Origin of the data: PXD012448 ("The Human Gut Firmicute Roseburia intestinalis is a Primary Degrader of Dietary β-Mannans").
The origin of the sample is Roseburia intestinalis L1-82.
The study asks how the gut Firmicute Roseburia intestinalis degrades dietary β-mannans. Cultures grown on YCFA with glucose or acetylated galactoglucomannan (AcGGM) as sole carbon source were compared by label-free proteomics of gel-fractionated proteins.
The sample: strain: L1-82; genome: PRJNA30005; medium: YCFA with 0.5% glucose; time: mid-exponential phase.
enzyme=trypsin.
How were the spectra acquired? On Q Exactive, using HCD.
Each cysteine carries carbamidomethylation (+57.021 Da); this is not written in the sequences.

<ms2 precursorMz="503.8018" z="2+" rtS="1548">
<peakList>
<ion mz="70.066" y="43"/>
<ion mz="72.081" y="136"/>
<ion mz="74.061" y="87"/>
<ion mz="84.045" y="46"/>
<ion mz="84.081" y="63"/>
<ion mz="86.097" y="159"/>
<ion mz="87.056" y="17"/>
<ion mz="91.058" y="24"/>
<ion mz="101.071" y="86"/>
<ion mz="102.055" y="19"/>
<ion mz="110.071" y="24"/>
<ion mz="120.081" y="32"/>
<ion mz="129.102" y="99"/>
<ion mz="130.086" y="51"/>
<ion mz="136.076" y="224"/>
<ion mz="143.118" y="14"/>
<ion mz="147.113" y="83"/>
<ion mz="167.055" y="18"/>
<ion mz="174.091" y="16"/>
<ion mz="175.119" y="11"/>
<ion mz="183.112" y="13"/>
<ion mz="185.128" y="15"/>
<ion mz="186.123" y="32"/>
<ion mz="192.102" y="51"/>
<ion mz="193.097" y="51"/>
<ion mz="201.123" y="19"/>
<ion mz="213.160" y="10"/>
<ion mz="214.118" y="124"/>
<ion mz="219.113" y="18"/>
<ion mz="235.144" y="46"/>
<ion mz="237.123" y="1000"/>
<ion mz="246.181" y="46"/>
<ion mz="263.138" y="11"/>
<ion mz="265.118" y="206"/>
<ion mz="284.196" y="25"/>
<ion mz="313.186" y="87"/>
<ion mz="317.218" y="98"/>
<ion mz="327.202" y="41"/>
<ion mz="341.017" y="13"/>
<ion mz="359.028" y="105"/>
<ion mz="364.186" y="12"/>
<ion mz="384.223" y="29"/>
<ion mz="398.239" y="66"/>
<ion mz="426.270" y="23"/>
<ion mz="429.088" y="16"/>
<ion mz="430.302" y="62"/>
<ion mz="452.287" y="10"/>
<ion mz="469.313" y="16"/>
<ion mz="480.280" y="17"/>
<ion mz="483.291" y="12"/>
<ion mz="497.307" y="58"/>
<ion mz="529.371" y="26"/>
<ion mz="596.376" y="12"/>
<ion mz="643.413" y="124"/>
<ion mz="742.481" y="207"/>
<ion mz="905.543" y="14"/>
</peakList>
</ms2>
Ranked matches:
1. TYVNVIAVK | 99%
Formula: C47H79N11O13; Explained intensity: 80%; Bond coverage: 8 of 8; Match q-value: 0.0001; Protein: Methionine-binding lipoprotein MetQ (metQ, C7G9Q7); Residues: 265-273; Measured neutral mass: 1005.589 Da
Ions assigned:
147.113  y1+ +K
246.181  y2+ +V
317.218  y3+ +A
430.302  y4+ +I
529.371  y5+ +V
643.413  y6+ +N
742.481  y7+ +V
905.543  y8+ +Y
265.118  b2+ +TY
364.186  b3+ +V
129.102  y1-H2O+
130.086  y1-NH3+
74.061  a1+
237.123  a2+
185.128  internal IA
186.123  internal VN-CO
213.160  internal VI
214.118  internal VN
235.144  internal YV-CO
263.138  internal YV
284.196  internal VIA
313.186  internal VNV
327.202  internal NVI
398.239  internal NVIA
426.270  internal VNVI
72.081  imm. V
84.081  imm. K-NH3
86.097  imm. L/I
87.056  imm. N
136.076  imm. Y